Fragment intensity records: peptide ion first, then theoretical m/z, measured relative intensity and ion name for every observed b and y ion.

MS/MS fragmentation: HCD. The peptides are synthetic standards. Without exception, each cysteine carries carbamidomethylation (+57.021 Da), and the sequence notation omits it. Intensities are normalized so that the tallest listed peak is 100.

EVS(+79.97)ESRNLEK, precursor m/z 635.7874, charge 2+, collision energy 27
147.113; 100% y1
229.118; 15% b2
276.155; 34% y2
373.711; 12% y6++
389.239; 11% y3
438.233; 33% y7++
503.282; 18% y4
521.732; 55% y8++
746.416; 33% y6
875.458; 23% y7
1042.456; 14% y8
1124.462; 17% b9

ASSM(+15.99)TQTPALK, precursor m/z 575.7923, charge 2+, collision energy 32
147.113; 35% y1
159.076; 20% b2
246.108; 4% b3
260.197; 18% y2
329.200; 1% y6++
331.234; 8% y3
379.724; 2% y7++
393.144; 6% b4
428.287; 100% y4
453.242; 13% y8++
494.192; 3% b5
496.758; 16% y9++
529.334; 46% y5
540.274; 6% y10++
622.250; 2% b6
657.393; 34% y6
723.298; 4% b7
758.441; 99% y7
891.388; 2% b9
905.476; 18% y8
992.508; 19% y9
1079.540; 3% y10

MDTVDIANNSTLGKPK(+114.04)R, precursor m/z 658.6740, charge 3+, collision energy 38
175.119; 26% y1
247.075; 64% b2
348.122; 32% b3
406.759; 4% y6++
417.257; 3% y2
457.283; 5% y7++
500.799; 6% y8++
514.310; 100% y3
557.820; 4% y9++
614.841; 15% y10++
642.405; 14% y4
650.360; 27% y11++
699.426; 85% y5
706.902; 9% y12++
764.416; 18% y13++
812.510; 46% y6
913.558; 38% y7
1000.590; 39% y8
1114.633; 27% y9
1228.676; 23% y10
1299.713; 27% y11

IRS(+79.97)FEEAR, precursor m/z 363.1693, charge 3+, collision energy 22
175.119; 17% y1
219.099; 1% b3++
246.156; 56% y2
270.192; 23% b2
292.633; 1% b4++
375.199; 100% y3
437.191; 7% b3
487.708; 21% y7++
504.241; 15% y4
713.302; 6% b5

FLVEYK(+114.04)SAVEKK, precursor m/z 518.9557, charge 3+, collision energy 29
147.113; 7% y1
261.160; 26% b2
275.208; 10% y2
360.228; 2% b3
404.250; 5% y3
452.267; 4% y7++
489.271; 1% b4
503.319; 5% y4
533.798; 29% y8++
574.356; 5% y5
598.320; 24% y9++
647.854; 100% y10++
661.388; 19% y6
704.396; 23% y11++
903.526; 7% y7
1066.589; 10% y8
1195.632; 4% y9

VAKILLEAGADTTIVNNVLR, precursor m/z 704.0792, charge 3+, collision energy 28
171.113; 2% b2
175.119; 8% y1
288.203; 10% y2
299.208; 4% b3
357.716; 2% y6++
387.271; 2% y3
412.292; 9% b4
448.284; 2% b9++
464.782; 1% y8++
501.314; 9% y4
525.376; 8% b5
541.316; 1% b11++
591.840; 5% b12++
615.357; 51% y5
638.460; 10% b6
642.364; 2% b13++
672.367; 2% y13++
714.426; 100% y6
767.503; 10% b7
827.510; 42% y7
838.540; 7% b8
895.561; 6% b9
928.557; 27% y8
966.598; 7% b10
1029.605; 8% y9
1081.625; 7% b11
1144.632; 10% y10
1283.721; 5% b13

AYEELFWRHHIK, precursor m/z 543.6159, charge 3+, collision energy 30
147.113; 13% y1
235.108; 14% b2
260.197; 9% y2
364.150; 1% b3
397.256; 5% y3
438.751; 3% y6++
512.285; 7% y7++
534.315; 3% y4
568.827; 10% y8++
633.349; 28% y9++
690.416; 3% y5
697.870; 100% y10++
779.402; 24% y11++
876.495; 4% y6
1023.564; 3% y7

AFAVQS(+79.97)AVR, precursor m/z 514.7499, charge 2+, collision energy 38
175.119; 40% y1
219.113; 100% b2
274.187; 9% y2
290.150; 37% b3
320.644; 3% y5++
345.224; 16% y3
370.179; 3% y6++
512.223; 7% y4
739.350; 10% y6
810.387; 17% y7

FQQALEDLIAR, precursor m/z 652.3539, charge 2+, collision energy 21
175.119; 6% y1
246.156; 17% y2
276.134; 100% b2
359.240; 10% y3
404.193; 32% b3
472.324; 7% y4
475.230; 24% b4
514.790; 23% y9++
578.820; 13% y10++
587.351; 16% y5
588.314; 16% b5
716.394; 40% y6
829.478; 36% y7
832.384; 3% b7
900.515; 51% y8
945.468; 4% b8
1028.573; 90% y9
1058.552; 6% b9
1129.589; 2% b10